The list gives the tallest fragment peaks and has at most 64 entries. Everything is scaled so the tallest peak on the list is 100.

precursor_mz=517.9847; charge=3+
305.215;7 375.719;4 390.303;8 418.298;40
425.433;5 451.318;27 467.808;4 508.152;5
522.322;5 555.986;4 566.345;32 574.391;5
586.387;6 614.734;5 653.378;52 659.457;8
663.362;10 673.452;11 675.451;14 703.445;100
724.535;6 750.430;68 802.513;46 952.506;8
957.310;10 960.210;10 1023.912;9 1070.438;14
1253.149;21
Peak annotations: 451.318 = y1 | 566.345 = y2 | 653.378 = y3 | 750.430 = y4 | 375.719 = y4^2+ | 418.298 = b1 | 703.445 = b3 | 802.513 = b4 | 390.303 = a1 | 675.451 = a3 | 305.215 = whole tag
Top hit: [TMTpro]-LVWVPSDK[TMTpro] [very strong, 99%]
Chemical formula: C61[13C]14H120N12[15N]4O18 | Monoisotopic mass: 1550.9318 Da | Mass error: +0.3 ppm | Explained intensity: 73% | Backbone bonds with an ion: 6 of 7 | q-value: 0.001 | Organism: Homo sapiens | Measured neutral mass: 1550.932 Da | Residues whose order the peaks leave open: V2-W3

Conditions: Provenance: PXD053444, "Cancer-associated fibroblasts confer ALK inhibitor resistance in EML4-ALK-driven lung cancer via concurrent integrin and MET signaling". Material from Homo sapiens was analysed. Sample conditions: run type: fraction series; extract: whole proteome (no phospho-enrichment); tmt channels: vehicle (DMSO) or ALK inhibitor (AL1), monoculture or coculture with fibroblasts, 4 replicates each; fraction: 01. For digestion, trypsin was used. MS used: Q Exactive.